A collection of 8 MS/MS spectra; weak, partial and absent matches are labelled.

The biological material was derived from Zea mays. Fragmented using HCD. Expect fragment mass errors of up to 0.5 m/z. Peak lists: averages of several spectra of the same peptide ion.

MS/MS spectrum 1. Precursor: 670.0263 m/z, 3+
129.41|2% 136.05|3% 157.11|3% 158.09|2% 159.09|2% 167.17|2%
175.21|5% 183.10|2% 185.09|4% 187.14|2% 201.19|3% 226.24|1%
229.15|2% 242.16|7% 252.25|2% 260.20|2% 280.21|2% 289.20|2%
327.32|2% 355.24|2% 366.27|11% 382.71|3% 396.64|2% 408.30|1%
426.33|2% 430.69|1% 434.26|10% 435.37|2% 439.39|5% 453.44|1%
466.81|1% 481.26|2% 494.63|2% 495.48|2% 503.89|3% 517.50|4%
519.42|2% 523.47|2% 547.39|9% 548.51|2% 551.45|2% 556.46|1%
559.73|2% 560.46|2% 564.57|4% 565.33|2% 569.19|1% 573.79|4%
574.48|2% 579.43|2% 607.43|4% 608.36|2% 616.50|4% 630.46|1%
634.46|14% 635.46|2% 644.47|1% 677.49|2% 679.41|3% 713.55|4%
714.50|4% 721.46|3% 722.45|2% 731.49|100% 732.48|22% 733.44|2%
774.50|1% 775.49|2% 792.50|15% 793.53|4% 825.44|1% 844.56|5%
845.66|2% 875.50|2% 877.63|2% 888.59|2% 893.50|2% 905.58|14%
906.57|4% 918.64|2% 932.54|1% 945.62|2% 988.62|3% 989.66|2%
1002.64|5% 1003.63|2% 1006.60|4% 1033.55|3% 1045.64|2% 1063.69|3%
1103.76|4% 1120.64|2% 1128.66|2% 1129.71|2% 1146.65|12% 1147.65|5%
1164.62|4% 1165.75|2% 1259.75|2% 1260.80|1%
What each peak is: y_1 +R 175.21, y_4 +GAM 434.26, y_5 +L 547.39, y_6 +S 634.46, y_7 +P 731.49, y_7^2 366.27, y_8 +L 844.56, y_9 +T 945.62, y_10 +G 1002.64, y_11 +T 1103.76, b_2 +LD 229.15, b_5 +LQH 607.43, b_6 +N 721.46, b_7 +A 792.50, b_8 +L 905.58, b_9 +T 1006.60, b_9^2 503.89, b_10 +G 1063.69, b_11 +T 1164.62, y_6-H2O 616.50, y_7-H2O 713.55, y_7-NH3 714.50, b_7-NH3 775.49, b_8-NH3 888.59, b_9-H2O 988.62, b_10-H2O 1045.64, b_11-H2O 1146.65, b_12-H2O 1259.75, a_2 201.19, y_4 M+1 435.37, y_5 M+1 548.51, b_6 M+1 722.45, y_7 M+1 732.48, b_7 M+1 793.53, y_8 M+1 845.66, b_8 M+1 906.57, b_9-H2O M+1 989.66, y_10 M+1 1003.63, b_11 M+1 1165.75, b_12-H2O M+1 1260.80
Rank 1: LDLQHNALTGTLPSLGAMR
Estimated confidence: 0.99
Alternatives: none
Formula: C86H146N26O27S
Theoretical neutral mass: 2007.0571 Da
Matched intensity: 70%

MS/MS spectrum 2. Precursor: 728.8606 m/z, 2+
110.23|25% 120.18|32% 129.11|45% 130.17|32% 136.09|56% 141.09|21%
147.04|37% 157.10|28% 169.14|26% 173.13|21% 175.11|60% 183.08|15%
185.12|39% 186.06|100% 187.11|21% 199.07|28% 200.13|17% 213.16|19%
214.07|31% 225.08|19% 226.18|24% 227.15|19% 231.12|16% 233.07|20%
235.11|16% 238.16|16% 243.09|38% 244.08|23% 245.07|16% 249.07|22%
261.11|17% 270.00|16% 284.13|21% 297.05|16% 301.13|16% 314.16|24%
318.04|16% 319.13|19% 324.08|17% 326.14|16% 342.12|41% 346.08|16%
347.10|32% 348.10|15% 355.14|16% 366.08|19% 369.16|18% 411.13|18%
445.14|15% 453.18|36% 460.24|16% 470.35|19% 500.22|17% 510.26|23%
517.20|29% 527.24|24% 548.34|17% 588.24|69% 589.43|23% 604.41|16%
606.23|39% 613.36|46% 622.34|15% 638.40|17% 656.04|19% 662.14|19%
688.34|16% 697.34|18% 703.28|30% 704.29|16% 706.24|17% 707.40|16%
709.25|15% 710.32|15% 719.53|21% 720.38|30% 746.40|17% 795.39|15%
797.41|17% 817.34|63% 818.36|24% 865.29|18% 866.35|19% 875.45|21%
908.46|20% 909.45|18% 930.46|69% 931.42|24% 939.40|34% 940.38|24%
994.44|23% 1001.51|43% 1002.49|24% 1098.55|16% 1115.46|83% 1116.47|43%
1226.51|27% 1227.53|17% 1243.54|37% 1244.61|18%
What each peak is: y_1 +R 175.11, y_3 +GD 347.10, y_4 +I 460.24, y_5 +G 517.20, y_6 +A 588.24, y_7 +D 703.28, y_8 +N 817.34, y_9 +L 930.46, y_10 +A 1001.51, y_11 +N 1115.46, y_12 +Q 1243.54, b_2 +NV 214.07, b_3 +Q 342.12, b_5 +NA 527.24, y_1-H2O 157.10, y_5-NH3 500.22, y_12-NH3 1226.51, b_3-H2O 324.08, b_5-NH3 510.26, a_2 186.06, a_3 314.16, b_6-H2O or y_12^2 622.34, y_6 M+1 589.43, y_7 M+1 704.29, y_8 M+1 818.36, y_9 M+1 931.42, y_10 M+1 1002.49, y_11 M+1 1116.47, y_12-NH3 M+1 1227.53, y_12 M+1 1244.61
Rank 1: NVQNALNDAGIGDR
Estimated confidence: 0.99
Alternatives: none
Formula: C58H97N21O23
Theoretical neutral mass: 1455.7066 Da
Matched intensity: 41%

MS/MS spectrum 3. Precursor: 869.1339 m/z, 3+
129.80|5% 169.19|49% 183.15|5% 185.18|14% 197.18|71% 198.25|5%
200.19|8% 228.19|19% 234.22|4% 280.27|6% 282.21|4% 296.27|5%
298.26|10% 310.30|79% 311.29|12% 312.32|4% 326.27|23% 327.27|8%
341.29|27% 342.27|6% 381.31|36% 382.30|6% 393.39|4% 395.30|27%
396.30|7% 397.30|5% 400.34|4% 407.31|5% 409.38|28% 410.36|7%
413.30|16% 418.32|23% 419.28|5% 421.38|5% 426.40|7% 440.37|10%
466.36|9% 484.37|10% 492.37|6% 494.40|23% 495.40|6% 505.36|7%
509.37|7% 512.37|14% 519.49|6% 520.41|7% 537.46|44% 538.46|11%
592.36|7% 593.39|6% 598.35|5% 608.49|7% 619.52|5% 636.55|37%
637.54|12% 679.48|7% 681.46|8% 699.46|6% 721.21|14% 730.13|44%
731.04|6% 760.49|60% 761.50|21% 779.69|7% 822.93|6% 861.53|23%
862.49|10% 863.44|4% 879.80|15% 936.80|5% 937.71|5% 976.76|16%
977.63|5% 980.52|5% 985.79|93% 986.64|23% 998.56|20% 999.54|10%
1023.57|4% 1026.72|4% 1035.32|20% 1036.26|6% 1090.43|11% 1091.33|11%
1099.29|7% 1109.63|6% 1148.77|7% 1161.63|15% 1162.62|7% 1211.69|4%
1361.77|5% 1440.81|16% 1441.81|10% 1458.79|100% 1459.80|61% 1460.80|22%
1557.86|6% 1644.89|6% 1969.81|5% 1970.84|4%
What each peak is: y_2 +SK 234.22, y_4 +PS 418.32, y_5 +S 505.36, y_6 +S 592.36, y_8 +PA 760.49, y_9 +T 861.53, y_10 +H 998.56, y_11 +Y 1161.63, y_13 +SL 1361.77, y_13^2 681.46, y_14 +P 1458.79, y_14^2 730.13, y_15 +V 1557.86, y_15^2 779.69, y_16 +S 1644.89, y_16^2 822.93, y_17^2 +L 879.80, y_19^2 +PD 985.79, y_20^2 +V 1035.32, y_21^2 +Q 1099.29, y_22^2 +V 1148.77, b_2 +PV 197.18, b_3 +L 310.30, b_4 +V 409.38, b_5 +Q 537.46, b_6 +V 636.55, y_4-H2O 400.34, y_10-H2O 980.52, y_14-H2O 1440.81, y_19-H2O^2 976.76, b_5-H2O 519.49, b_5-NH3 520.41, b_6-NH3 619.52, a_2 169.19, a_3 282.21, a_6 608.49, b_4 M+1 410.36, y_4 M+1 419.28, b_5 M+1 538.46, b_6 M+1 637.54, y_8 M+1 761.50, y_9 M+1 862.49, y_10 M+1 999.54, y_11 M+1 1162.62, y_14-H2O M+1 1441.81, y_14 M+1 1459.80
Rank 1: PVLVQVPDLSVPSLYHTPASSPSSK
Estimated confidence: 0.98
Alternatives: none
Formula: C118H189N29O37
Theoretical neutral mass: 2604.3799 Da
Matched intensity: 66%

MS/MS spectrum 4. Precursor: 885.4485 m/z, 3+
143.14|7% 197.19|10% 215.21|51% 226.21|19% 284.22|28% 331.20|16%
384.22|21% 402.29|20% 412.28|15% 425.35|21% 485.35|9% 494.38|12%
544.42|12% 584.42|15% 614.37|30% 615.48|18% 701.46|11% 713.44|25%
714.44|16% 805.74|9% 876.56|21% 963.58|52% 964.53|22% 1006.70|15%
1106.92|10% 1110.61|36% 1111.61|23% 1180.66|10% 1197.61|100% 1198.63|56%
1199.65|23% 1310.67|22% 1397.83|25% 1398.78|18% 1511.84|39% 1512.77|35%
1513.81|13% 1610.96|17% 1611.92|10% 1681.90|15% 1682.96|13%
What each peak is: y_2 +HK 284.22, y_4 +AG 412.28, y_6 +DS 614.37, y_7 +V 713.44, y_8 +Y 876.56, y_9 +S 963.58, y_10 +F 1110.61, y_11 +S 1197.61, y_12 +I 1310.67, y_13 +S 1397.83, y_14 +N 1511.84, y_15 +V 1610.96, y_15^2 805.74, y_16 +A 1681.90, y_20^2 1006.70, y_22^2 +TV 1106.92, b_5 544.42, y_11-NH3 1180.66, b_2-NH3 226.21, b_4-H2O 425.35, a_2 215.21, y_9 M+1 964.53, y_10 M+1 1111.61, y_11 M+1 1198.63, y_13 M+1 1398.78, y_14 M+1 1512.77, y_15 M+1 1611.92, y_16 M+1 1682.96
Rank 1: LESITVSSGVAVNSISFSYVDSAGHK
Estimated confidence: 0.99
Alternatives: none
Formula: C116H184N30O41
Theoretical neutral mass: 2653.3235 Da
Matched intensity: 80%

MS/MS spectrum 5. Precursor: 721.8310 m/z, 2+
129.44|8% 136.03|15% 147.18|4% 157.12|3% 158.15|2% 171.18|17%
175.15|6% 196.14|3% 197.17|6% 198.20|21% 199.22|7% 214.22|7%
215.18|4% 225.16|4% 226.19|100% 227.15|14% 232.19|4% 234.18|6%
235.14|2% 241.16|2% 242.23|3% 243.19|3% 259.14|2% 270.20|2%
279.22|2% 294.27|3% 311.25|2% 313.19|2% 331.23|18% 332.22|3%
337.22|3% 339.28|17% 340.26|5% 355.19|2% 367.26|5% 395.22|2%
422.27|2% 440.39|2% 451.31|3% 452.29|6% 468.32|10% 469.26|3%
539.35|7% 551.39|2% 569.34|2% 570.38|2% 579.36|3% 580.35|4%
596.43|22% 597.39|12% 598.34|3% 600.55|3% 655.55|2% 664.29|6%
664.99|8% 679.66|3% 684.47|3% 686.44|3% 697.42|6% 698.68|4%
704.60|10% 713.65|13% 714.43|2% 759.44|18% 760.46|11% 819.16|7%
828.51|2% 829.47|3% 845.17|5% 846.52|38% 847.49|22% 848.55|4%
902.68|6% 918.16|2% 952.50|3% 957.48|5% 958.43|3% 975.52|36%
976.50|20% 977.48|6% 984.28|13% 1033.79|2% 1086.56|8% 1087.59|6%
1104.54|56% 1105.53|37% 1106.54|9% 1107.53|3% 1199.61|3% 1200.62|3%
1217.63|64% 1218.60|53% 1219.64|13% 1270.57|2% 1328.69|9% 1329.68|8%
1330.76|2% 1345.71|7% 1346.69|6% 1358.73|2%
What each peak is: y_1 +R 175.15, y_2 +G 232.19, y_3 +Y 395.22, y_4 +G 452.29, y_5 +S 539.35, y_6 +G 596.43, y_7 +Y 759.44, y_8 +S 846.52, y_9 +E 975.52, y_10 +E 1104.54, y_11 +I 1217.63, y_12 +Q 1345.71, b_2 +PQ 226.19, b_3 +I 339.28, b_4 +E 468.32, b_5 +E 597.39, b_6 +S 684.47, b_7 +Y 847.49, y_2-H2O 214.22, y_8-H2O 828.51, y_9-H2O 957.48, y_10-H2O 1086.56, y_11-H2O 1199.61, y_11-NH3 1200.62, y_12-NH3 1328.69, b_4-NH3 451.31, b_5-NH3 580.35, a_2 198.20, a_3 311.25, a_4 440.39, a_5 569.34, imm Y 136.03, b_4 M+1 469.26, b_5 M+1 598.34, y_7 M+1 760.46, b_7 M+1 848.55, y_9 M+1 976.50, y_10 M+1 1105.53, y_11 M+1 1218.60, y_12-NH3 M+1 1329.68, y_12 M+1 1346.69
Rank 1: PQIEESYGSGYGR
Estimated confidence: 0.99
Alternatives: none
Formula: C62H91N17O23
Theoretical neutral mass: 1441.6474 Da
Matched intensity: 69%

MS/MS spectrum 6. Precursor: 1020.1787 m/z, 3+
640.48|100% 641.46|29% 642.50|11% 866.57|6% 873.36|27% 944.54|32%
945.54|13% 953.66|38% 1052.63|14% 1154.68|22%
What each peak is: y_6 640.48, y_9 +AEI 953.66, y_10 +V 1052.63, b_7 873.36, b_8 +A 944.54, y_6 M+1 641.46, b_8 M+1 945.54
Rank 1: NRNDEEDAKEELYSLVTVAEIPPEGLK
Estimated confidence: 0.60
Alternatives: other 0.40

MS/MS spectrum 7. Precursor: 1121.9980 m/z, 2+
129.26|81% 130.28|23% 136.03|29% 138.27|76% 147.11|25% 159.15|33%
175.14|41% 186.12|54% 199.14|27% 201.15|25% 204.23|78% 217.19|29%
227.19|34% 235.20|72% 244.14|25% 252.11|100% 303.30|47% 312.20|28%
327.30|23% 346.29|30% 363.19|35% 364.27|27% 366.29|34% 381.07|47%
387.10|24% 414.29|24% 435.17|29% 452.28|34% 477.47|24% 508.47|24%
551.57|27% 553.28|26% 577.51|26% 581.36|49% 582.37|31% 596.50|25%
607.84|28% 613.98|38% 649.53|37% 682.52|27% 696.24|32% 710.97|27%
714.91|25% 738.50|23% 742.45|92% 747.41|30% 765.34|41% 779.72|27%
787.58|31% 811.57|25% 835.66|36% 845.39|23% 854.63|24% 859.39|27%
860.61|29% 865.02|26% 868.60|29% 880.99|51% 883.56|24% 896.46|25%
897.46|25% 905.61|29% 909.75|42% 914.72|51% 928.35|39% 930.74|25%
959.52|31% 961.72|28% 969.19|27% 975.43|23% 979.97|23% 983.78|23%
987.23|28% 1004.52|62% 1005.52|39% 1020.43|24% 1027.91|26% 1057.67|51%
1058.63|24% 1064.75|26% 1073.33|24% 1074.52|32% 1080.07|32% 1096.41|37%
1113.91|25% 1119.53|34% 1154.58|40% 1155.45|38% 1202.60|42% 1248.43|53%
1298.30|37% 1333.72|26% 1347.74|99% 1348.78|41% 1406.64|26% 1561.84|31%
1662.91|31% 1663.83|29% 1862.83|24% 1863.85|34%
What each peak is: y_1 +R 175.14, y_2 +Q 303.30, y_5 +FYE 742.45, y_7 +FD 1004.52, y_8 +D 1119.53, y_9 +E 1248.43, y_10 +V 1347.74, y_12 +TI 1561.84, y_13 +T 1662.91, y_15 +AE 1862.83, b_2 +NH 252.11, b_3 +E 381.07, b_4 +A 452.28, b_5 +E 581.36, b_6 +T 682.52, b_8 +TI 896.46, y_3-H2O 414.29, b_2-NH3 235.20, b_3-H2O 363.19, b_4-NH3 435.17, b_7-H2O 765.34, a_5 553.28, a_8 868.60, imm Y 136.03, y_7 M+1 1005.52, y_10 M+1 1348.78, y_13 M+1 1663.83
Rank 1: NHEAETTIVEDFDFYEQR
Estimated confidence: 0.99
Alternatives: none
Formula: C98H139N25O36
Theoretical neutral mass: 2241.9815 Da
Matched intensity: 34%

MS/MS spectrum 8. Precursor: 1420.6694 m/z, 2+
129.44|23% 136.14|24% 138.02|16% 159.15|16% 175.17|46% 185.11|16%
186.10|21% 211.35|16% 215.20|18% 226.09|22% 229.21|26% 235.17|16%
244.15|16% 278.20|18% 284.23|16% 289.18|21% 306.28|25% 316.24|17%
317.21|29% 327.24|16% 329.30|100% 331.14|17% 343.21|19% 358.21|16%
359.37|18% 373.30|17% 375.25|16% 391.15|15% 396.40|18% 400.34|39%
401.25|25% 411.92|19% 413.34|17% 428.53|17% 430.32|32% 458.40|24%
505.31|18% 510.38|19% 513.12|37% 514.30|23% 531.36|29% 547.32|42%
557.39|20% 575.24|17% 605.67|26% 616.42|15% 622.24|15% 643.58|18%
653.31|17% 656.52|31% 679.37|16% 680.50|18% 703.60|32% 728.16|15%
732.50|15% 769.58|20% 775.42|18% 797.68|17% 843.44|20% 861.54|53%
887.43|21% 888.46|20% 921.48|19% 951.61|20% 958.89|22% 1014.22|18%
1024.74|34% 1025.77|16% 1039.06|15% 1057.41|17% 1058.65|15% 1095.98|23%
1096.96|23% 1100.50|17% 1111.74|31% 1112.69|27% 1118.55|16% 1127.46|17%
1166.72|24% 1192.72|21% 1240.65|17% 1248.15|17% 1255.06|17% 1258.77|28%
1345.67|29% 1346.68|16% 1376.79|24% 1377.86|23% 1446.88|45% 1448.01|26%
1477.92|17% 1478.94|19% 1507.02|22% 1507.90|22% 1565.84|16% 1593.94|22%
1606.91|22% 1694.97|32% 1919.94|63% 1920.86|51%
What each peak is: y_1 +R 175.17, y_3 +PG 329.30, y_4 +A 400.34, y_5 +F 547.32, y_7 +GV 703.60, y_9 +GT 861.54, y_10 +Y 1024.74, y_11 +S 1111.74, y_12 +F 1258.77, y_13 +S 1345.67, y_14 +T 1446.88, y_15 +F 1593.94, y_15^2 797.68, y_16 +T 1694.97, y_18 +PQ 1919.94, b_2 +NW(ox) 317.21, b_3 +L 430.32, b_4 +T 531.36, b_7 +FNE 921.48, y_2-NH3 215.20, y_12-H2O 1240.65, b_3-NH3 413.34, b_6-NH3 775.42, b_11-H2O 1376.79, b_12-H2O 1477.92, b_13-NH3 1565.84, a_2 289.18, a_9 1118.55, imm Y 136.14, y_10 M+1 1025.77, y_11 M+1 1112.69, y_13 M+1 1346.68, y_14 M+1 1448.01, y_18 M+1 1920.86
Rank 1: NW(ox)LTFNEPQTFTSFSYGTGVFAPGR
Estimated confidence: 0.99
Alternatives: none
Formula: C132H182N32O39
Theoretical neutral mass: 2839.3242 Da
Matched intensity: 45%